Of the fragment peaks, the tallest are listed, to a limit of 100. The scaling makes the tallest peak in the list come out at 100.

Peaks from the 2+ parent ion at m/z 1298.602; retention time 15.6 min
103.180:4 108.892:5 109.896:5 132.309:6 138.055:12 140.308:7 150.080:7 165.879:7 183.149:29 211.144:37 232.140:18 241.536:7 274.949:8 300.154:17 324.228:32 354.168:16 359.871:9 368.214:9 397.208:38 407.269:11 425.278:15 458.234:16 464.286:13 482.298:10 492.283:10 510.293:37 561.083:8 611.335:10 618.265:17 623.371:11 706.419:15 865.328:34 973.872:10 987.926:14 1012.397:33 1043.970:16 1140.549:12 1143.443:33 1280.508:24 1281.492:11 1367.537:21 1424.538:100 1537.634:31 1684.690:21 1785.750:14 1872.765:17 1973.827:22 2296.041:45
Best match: ADLPLLTSTFLGSHMFSC(cam)C(cam)PEGR (confidence 99%)
Matched peaks: 232.140 = y2; 458.234 = y4; 618.265 = y5; 865.328 = y7; 1012.397 = y8; 1143.443 = y9; 1280.508 = y10; 1367.537 = y11; 1424.538 = y12; 1537.634 = y13; 1684.690 = y14; 1785.750 = y15; 1872.765 = y16; 1973.827 = y17; 1043.970 = y18^2+; 300.154 = b3; 397.208 = b4; 510.293 = b5; 623.371 = b6; 492.283 = b5-H2O; 706.419 = b7-H2O; 482.298 = a5; 183.149 = internal LP-CO; 211.144 = internal LP; 324.228 = internal LPL; 425.278 = internal PLLT

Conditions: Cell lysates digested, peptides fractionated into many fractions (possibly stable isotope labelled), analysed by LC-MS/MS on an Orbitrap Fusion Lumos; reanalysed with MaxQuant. Experimental condition: material: cells. Proteolytic enzyme: trypsin. The experiment used Orbitrap Fusion Lumos as its mass spectrometer.